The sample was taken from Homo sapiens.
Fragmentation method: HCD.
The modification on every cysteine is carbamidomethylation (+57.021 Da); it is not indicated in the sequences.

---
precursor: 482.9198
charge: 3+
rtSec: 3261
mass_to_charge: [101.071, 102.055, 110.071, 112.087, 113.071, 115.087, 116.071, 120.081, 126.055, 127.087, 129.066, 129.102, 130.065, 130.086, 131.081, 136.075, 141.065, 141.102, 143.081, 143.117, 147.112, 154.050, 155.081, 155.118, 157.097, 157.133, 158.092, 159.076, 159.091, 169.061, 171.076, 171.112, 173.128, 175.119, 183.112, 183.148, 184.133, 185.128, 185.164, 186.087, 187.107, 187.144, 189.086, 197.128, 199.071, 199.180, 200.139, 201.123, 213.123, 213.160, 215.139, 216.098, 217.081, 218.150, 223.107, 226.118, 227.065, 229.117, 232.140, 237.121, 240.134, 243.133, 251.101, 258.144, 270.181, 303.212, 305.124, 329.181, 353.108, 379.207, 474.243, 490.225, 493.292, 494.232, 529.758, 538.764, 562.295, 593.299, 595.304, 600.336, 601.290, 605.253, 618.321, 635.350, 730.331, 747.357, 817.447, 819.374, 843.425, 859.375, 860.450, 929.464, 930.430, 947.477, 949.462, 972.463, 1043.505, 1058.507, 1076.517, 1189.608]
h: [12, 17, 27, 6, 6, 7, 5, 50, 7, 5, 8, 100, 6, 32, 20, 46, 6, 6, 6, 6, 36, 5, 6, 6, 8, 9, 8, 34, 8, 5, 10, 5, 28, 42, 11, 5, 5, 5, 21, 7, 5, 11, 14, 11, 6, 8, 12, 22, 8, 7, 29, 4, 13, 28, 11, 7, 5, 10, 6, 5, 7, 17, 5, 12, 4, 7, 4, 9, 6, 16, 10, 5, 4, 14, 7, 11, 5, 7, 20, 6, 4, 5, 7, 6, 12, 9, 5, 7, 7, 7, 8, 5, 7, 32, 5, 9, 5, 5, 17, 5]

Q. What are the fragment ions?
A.
y1 147.11
y2 218.15
y5 618.32
y6 747.36
y7 860.45
y8 947.48
y8^2 474.24
y9 1076.52
y9^2 538.76
y10 1189.61
y10^2 595.30
b2 159.08
b3 258.14
y1-H2O 129.10
y1-NH3 130.09
y2-H2O 200.14
y2-NH3 201.12
y3-H2O 329.18
y5-NH3 601.29
y6-NH3 730.33
y7-NH3 843.43
y8-H2O 929.46
y9-H2O 1058.51
y9-H2O^2 529.76
b2-H2O 141.07
b3-H2O 240.13
a2 131.08
GVL internal 270.18
imm(E) 102.06
imm(R-NH3) 112.09

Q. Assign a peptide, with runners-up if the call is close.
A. TGVLESIERDEAK, probability 99%

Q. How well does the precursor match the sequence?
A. Theoretical m/z = 482.9193, thus error = +1.0 ppm.

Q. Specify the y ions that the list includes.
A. y1, y2, y5, y6, y7, y8, y9 and y10.

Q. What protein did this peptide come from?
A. Replication factor C subunit 1 (RFC1, P35251), residues 415 to 427.

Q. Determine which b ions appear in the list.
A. b2 and b3.